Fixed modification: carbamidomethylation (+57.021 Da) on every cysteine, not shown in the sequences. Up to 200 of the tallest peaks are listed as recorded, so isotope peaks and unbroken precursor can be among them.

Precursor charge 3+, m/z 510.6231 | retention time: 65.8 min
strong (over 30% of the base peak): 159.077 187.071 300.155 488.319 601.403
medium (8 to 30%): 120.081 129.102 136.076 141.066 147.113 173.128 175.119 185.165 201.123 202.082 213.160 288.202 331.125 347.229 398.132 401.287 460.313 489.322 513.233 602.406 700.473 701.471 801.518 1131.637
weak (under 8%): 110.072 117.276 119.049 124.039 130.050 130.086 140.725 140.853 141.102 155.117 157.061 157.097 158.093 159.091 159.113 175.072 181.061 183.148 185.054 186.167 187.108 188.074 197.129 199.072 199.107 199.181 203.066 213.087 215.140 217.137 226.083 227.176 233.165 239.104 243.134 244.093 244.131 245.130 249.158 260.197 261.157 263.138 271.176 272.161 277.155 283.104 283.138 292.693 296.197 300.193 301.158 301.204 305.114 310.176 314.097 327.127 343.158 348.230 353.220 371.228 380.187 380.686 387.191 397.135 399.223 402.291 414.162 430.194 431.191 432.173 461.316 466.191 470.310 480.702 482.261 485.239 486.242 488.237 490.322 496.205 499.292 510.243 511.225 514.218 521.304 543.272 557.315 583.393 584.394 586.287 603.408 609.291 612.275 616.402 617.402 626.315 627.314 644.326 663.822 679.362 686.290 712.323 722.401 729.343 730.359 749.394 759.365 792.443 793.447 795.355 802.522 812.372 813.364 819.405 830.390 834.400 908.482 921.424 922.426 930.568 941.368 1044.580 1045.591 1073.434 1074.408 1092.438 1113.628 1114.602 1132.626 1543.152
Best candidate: GELVSNETVLSILR
Assignment confidence: confident
Mods: none; Formula: C66H116N18O23; Theoretical neutral mass: 1528.8461 Da; Mass error: +0.9 ppm; Share of listed intensity explained: 65%; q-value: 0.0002; Species: Psylliodes chrysocephalus; Observed mass: 1528.847 Da; Residues the ladder does not order: G1-E2, S5-N6
Peak annotations:
m/z 601.403: y5
m/z 488.319: y4
m/z 187.071: b2
m/z 159.077: a2
m/z 300.155: b3
m/z 700.473: y6
m/z 602.406: y5 iso1
m/z 175.119: y1
m/z 801.518: y7
m/z 401.287: y3
m/z 489.322: y4 iso1
m/z 185.165: internal LV-CO
m/z 173.128: internal TV-CO
m/z 201.123: internal TV
m/z 288.202: y2
m/z 202.082: internal SN
m/z 213.160: internal LV
m/z 701.471: y6 iso1
m/z 1131.637: y10
m/z 331.125: internal SNE
m/z 399.223: b4
m/z 802.522: y7 iso1
m/z 812.372: b8-H2O
m/z 301.204: y5^2+
m/z 271.176: y2-NH3
m/z 199.181: internal IL-CO
m/z 729.343: b7
m/z 371.228: a4
m/z 301.158: b3 iso1
m/z 244.093: internal NE
m/z 813.364: b8-NH3
m/z 243.134: internal EL
m/z 215.140: internal EL-CO
m/z 272.161: a3
m/z 187.108: internal VS
m/z 432.173: internal SNET
m/z 430.194: internal VSNE
m/z 603.408: y5 iso2
m/z 227.176: internal IL
m/z 159.113: internal VS-CO
m/z 402.291: y3 iso1
m/z 930.568: y8
m/z 226.083: internal NE-H2O
m/z 583.393: y5-H2O
m/z 1113.628: y10-H2O
m/z 300.193: internal LVS
m/z 188.074: b2 iso1
m/z 158.093: y1-NH3
m/z 557.315: y10-H2O^2+
m/z 186.167: internal LV-CO iso1
m/z 830.390: b8
m/z 292.693: y5-NH3^2+
m/z 470.310: y4-H2O
m/z 1114.602: y10-NH3
m/z 490.322: y4 iso2

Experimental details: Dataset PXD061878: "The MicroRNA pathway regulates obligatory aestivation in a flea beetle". Organism: Psylliodes chrysocephalus. Conditions of this sample: material: whole body, adult females (pool of 4). enzyme=trypsin. Instrument = Q Exactive; fragmentation = HCD.